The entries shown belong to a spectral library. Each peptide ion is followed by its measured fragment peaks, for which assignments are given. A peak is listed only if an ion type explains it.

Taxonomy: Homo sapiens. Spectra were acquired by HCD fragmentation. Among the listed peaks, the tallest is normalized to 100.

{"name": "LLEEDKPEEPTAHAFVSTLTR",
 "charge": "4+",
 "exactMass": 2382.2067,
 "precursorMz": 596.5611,
 "msms": [[199.180, 100, "a2"], [110.071, 65, "H immonium"], [894.505, 51, "y8"], [823.468, 50, "y7"], [828.423, 38, "y15^2"], [120.081, 37, "F immonium"], [227.175, 28, "b2"], [577.331, 27, "y5"], [175.119, 25, "y1"], [676.400, 24, "y6"], [650.855, 19, "y12^2"], [102.055, 18, "E immonium"], [1031.563, 16, "y9"], [356.145, 15, "internal-PEE"], [338.208, 14, "b3-H2O"], [1300.697, 13, "y12"], [516.286, 12, "y9^2"], [706.372, 10, "y13-H2O^2"], [625.282, 7, "internal-PEEPTA"]]}
ID confidence: confident, 99%